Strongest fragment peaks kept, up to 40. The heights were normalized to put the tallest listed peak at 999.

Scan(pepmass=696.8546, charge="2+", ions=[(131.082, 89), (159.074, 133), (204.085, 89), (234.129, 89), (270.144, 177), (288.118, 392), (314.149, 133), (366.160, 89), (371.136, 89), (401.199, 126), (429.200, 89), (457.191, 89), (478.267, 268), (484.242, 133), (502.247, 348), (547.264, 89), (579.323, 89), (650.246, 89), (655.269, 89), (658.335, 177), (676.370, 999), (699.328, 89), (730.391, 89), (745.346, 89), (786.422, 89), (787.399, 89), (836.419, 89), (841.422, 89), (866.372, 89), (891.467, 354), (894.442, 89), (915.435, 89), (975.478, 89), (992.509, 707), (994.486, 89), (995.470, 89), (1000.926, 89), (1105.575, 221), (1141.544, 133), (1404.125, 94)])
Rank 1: SAELTSQPTPSFK
Est. probability: 99%
Mods: none
Theoretical neutral mass: 1391.6933 Da
Mass error: +1.0 ppm
Explained intensity: 68%
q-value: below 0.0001
Stretches of unproven order: S1-A2, S6-Q7, P10-K13
Ion assignments: 131.082 -> a2, 159.074 -> b2, 288.118 -> b3, 401.199 -> b4, 478.267 -> y4, 484.242 -> b5-H2O, 502.247 -> b5, 579.323 -> y5, 676.370 -> y6, 699.328 -> b7-H2O, 786.422 -> y7-H2O, 787.399 -> y7-NH3, 891.467 -> y8, 915.435 -> b9, 975.478 -> y9-NH3, 992.509 -> y9, 994.486 -> b10-H2O, 995.470 -> b10-NH3, 1105.575 -> y10

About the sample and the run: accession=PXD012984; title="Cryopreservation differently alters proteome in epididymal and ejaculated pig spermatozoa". The sample comes from Sus scrofa domesticus. Sperm pellets extracted in urea/thiourea/CHAPS buffer, cleaned by 1D SDS-PAGE, in-gel trypsin digestion; nanoLC C18 180 min gradient on TripleTOF 5600, data-dependent acquisition for the spectral library and SWATH for quantification. Recorded for this sample: material: spermatozoa. The peptides result from digestion with trypsin. Measured on TripleTOF 5600.